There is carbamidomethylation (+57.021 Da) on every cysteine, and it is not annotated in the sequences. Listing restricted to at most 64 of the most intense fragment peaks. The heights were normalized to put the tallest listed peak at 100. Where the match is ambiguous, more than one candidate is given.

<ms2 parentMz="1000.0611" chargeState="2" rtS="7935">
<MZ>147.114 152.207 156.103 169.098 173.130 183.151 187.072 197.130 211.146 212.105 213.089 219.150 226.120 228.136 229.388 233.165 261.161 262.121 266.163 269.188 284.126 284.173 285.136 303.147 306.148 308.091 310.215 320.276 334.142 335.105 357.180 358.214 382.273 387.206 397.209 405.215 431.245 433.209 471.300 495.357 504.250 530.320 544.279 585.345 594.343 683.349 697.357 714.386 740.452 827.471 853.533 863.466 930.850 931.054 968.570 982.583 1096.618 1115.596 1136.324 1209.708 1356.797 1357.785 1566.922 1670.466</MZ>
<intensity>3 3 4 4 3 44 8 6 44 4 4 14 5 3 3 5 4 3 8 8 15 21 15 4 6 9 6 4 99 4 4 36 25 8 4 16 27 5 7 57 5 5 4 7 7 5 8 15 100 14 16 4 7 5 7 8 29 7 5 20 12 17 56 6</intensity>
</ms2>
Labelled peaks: 147.114 = y1 +K; 284.173 = y2 +H; 431.245 = y3 +F; 530.320 = y4 +V; 740.452 = y6 +PL; 853.533 = y7 +I; 982.583 = y8 +E; 1096.618 = y9 +N; 1209.708 = y10 +L; 1356.797 = y11 +F; 1566.922 = y13 +PI; 187.072 = b2 +AD; 334.142 = b3 +F; 433.209 = b4 +V; 266.163 = y2-H2O; 306.148 = a3; 405.215 = a4; 183.151 = PI-CO internal; 197.130 = VP internal; 211.146 = PI internal; 228.136 = LN internal; 233.165 = IF-CO internal; 261.161 = IF internal; 285.136 = FH internal; 310.215 = VPI internal; 357.180 = LNE internal; 358.214 = PIF internal; 471.300 = PIFL internal; 504.250 = FLNE internal; 585.345 = PIFLN internal; 594.343 = PLVFH internal; 714.386 = PIFLNE internal
Candidates:
  ADFVPIFLNEIPLVFHK [near certain]
Elemental formula: C99H147N21O23
Error: +4.9 ppm
Intensity explained: 70%
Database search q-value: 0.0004
Protein match: Acetyl-CoA hydrolase, putative (IscW_ISCW023591, B7QJI4)
Residues: 136-152

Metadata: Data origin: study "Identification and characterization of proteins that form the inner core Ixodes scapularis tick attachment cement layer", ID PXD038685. The study covers Ixodes scapularis and Oryctolagus cuniculus. Conditions of this sample: extract: urea protein extract, trypsin digest. Protease: trypsin. Tandem mass spectra were obtained on Q Exactive HF.